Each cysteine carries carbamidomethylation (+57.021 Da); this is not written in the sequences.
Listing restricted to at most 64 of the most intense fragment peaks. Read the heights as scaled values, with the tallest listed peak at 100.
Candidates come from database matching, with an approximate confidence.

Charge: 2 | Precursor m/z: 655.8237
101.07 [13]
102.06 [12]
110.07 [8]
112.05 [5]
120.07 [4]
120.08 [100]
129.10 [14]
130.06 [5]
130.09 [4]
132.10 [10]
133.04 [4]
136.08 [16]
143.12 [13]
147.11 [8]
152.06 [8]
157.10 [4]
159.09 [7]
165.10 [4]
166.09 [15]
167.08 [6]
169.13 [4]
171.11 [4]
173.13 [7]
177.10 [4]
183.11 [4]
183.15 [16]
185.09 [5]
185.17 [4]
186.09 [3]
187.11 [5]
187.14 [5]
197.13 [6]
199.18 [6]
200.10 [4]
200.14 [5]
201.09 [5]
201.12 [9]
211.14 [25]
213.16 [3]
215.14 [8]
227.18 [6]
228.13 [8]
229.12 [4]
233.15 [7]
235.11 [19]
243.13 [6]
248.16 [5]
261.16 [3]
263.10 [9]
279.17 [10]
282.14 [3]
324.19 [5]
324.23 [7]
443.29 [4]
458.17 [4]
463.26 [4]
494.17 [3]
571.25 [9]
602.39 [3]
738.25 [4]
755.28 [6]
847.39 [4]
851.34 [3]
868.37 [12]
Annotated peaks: [(120.07, "y1 +T"), (233.15, "y2 +I"), (443.29, "y4 +PL"), (494.17, "b4"), (755.28, "b6 +FN"), (868.37, "b7 +I"), (102.06, "y1-H2O"), (215.14, "y2-H2O"), (738.25, "b6-NH3"), (851.34, "b7-NH3"), (324.23, "int(IPL)"), (120.08, "Imm-F"), (133.04, "Imm-C(cam)")]
Hits:
* FCDAFNIPLIT (prob. 0.98)
Formula: C61H91N13O17S; Mass error: -3.7 ppm; Protein match: Propionyl-CoA carboxylase beta chain, mitochondrial (Pccb, Q99MN9); Position in protein: 382-392; Taxon: Mus musculus; Measured neutral mass: 1309.633 Da

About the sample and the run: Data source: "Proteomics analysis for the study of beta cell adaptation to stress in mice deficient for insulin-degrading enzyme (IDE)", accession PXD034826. Sampled organism(s): Mus musculus. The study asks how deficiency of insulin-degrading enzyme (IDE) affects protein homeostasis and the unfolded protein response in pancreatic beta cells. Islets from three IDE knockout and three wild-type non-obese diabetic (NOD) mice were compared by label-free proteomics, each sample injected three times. Sample conditions: strain: NOD; material: pancreatic islets. The sample was digested using trypsin. Data acquired on timsTOF. Fragment peaks have been charge-reduced to 1+ wherever their charge could be determined.